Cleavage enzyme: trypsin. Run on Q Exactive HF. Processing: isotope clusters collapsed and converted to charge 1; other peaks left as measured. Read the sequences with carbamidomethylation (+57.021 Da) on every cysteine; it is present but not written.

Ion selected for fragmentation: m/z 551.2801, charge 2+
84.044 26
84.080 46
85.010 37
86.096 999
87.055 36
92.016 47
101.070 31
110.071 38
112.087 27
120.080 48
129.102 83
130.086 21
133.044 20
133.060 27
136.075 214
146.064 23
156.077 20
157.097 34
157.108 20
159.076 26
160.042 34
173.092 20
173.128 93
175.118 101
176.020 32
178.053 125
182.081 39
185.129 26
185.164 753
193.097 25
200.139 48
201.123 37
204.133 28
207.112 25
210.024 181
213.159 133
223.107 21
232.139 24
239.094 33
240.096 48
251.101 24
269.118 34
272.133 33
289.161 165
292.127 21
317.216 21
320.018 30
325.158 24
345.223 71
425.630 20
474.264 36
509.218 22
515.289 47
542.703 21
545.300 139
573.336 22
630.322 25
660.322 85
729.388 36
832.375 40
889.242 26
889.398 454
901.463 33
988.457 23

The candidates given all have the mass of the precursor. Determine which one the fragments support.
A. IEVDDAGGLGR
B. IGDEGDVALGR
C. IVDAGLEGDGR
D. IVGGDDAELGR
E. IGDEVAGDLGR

Selected: D, IVGGDDAELGR. The matched b and y ions number 4 for A, 4 for B, 5 for C, 10 for D and 4 for E.

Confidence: 99%
Fragment assignments: 175.118 (y1), 232.139 (y2), 345.223 (y3), 474.264 (y4), 545.300 (y5), 660.322 (y6), 832.375 (y8), 889.398 (y9), 988.457 (y10), 213.159 (b2), 157.108 (y1-H2O), 185.164 (a2), 129.102 (int VG-CO), 157.097 (int VG), 84.044 (immonium E-H2O), 86.096 (immonium L/I), 112.087 (immonium R-NH3)